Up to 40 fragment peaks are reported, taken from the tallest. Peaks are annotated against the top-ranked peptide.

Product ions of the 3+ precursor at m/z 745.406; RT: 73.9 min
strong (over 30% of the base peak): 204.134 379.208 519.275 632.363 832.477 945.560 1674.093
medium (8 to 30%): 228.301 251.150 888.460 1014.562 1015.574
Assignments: 204.134 -> y2, 519.275 -> y5, 632.363 -> y6, 832.477 -> y8, 945.560 -> y9, 251.150 -> b2, 379.208 -> b3, 888.460 -> b8
Match: IHQPDPTVSNSLLSLLSDLGK
Certainty: probable, 90%
Modified residues: none
Elemental formula: C98H164N26O33
Theoretical neutral mass: 2233.1954 Da
Cleavages seen: 8 of 20
Protein's organism: Saccharomyces cerevisiae
Neutral mass: 2233.196 Da
Order taken from the database: I1-H2, P4-V8, S9-L12, S14-L15, S17-L19, G20-K21

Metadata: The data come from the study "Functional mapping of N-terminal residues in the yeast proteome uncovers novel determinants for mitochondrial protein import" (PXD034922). The sample was prepared from Saccharomyces cerevisiae. Sample details: strain: BY4741; material: cells; genotype: ARD1-protein A tagged; treatment: bait Ard1p (NatA); extract: IgG affinity purification of translating ribosomes (sel-TRAP). Proteolysis: trypsin. Measured on Q Exactive (HCD).